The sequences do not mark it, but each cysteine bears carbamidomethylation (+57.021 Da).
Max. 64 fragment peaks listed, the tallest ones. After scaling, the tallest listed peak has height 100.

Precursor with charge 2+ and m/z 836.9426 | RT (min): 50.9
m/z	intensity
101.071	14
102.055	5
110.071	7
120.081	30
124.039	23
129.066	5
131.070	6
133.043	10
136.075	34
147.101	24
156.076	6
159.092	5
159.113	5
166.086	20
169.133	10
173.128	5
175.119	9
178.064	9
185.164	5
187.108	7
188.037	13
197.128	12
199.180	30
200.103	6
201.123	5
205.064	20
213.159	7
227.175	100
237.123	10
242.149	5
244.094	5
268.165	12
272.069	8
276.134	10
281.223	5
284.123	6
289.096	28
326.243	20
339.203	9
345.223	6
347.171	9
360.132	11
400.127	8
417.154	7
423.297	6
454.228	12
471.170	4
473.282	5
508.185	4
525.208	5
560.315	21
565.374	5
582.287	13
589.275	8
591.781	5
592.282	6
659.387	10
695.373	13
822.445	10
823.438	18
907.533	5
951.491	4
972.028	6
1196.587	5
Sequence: ILVPVAADQIQCQAF
Match confidence: 99%
Mods: only the fixed ones; Stretches of unproven order: V5-Q11, C12-Q13
Peaks accounted for: 166.086 -> y1 | 237.123 -> y2 | 525.208 -> y4 | 227.175 -> b2 | 326.243 -> b3 | 423.297 -> b4 | 347.171 -> y3-H2O | 508.185 -> y4-NH3 | 199.180 -> a2 | 242.149 -> int. VAA | 268.165 -> int. PVA | 339.203 -> int. PVAA | 360.132 -> int. CQA | 417.154 -> int. QCQ | 454.228 -> int. PVAAD | 582.287 -> int. PVAADQ | 101.071 -> immonium Q | 120.081 -> immonium F | 133.043 -> immonium C(cam)

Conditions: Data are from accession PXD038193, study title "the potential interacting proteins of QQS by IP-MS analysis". The sample originates from Arabidopsis thaliana. The digestion used trypsin. Instrument used: LTQ. Fragmentation used: HCD.